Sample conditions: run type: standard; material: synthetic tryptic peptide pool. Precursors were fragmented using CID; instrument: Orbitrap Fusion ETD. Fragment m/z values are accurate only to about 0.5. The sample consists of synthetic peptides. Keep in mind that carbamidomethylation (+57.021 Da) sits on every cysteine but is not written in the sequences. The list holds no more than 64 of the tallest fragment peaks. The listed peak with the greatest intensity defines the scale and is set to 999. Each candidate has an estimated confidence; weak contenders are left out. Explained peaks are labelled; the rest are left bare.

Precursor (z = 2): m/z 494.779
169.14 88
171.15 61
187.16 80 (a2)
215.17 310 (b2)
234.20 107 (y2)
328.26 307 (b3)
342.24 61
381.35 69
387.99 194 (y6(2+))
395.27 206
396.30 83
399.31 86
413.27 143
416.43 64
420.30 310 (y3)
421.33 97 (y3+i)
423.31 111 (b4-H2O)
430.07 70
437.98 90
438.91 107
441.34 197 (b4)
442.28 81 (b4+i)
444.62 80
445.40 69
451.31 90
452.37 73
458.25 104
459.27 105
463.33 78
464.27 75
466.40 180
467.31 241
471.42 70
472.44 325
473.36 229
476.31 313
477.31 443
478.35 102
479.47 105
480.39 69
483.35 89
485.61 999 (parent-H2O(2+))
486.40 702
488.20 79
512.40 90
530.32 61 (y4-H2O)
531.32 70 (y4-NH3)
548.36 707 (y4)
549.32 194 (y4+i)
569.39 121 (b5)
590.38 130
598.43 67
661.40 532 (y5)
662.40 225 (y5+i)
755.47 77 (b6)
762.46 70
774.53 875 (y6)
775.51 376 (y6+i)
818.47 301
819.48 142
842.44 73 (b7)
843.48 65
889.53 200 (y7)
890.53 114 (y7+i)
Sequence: VDLLQWSK
How sure: almost certain, 99%
Mods: none; Explained intensity: 53%; Backbone bonds with an ion: 7 of 7; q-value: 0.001; Peptide ends: one end was not made by the enzyme; Stretches of unproven order: none